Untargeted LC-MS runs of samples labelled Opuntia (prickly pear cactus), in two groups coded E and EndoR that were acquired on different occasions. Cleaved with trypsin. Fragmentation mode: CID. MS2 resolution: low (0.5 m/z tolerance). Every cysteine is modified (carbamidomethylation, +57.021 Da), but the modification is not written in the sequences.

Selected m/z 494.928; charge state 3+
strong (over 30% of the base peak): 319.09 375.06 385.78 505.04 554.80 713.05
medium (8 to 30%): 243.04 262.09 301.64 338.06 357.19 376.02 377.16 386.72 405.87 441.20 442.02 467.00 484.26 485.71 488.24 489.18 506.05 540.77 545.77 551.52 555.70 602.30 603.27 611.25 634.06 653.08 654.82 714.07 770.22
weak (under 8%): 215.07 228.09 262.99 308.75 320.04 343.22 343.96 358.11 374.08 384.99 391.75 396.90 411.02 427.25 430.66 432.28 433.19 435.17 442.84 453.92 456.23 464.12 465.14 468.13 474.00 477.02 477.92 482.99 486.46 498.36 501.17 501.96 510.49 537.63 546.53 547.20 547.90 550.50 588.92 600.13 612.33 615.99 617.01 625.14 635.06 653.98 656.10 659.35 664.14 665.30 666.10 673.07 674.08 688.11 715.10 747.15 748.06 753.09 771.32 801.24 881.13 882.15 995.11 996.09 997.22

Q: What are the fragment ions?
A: 262.09 is y2 +SR, 375.06 is y3 +I, 488.24 is y4 +L, 602.30 is y5 +N, 301.64 is y5²⁺, 385.78 is y7²⁺ +PA, 600.13 is b5, 405.87 is b7²⁺ +LP, 441.20 is b8²⁺ +A, 554.80 is b10²⁺ +NL, 654.82 is b12²⁺ +IS, 545.77 is b10-H2O²⁺, 357.19 is b6²⁺ or y3-H2O, 611.25 is b11²⁺ or y11²⁺, 376.02 is y3 iso1

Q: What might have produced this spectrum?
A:
1. FDHEALPANLISR (99%)

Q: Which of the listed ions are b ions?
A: b5, b7, b8, b10 and b12.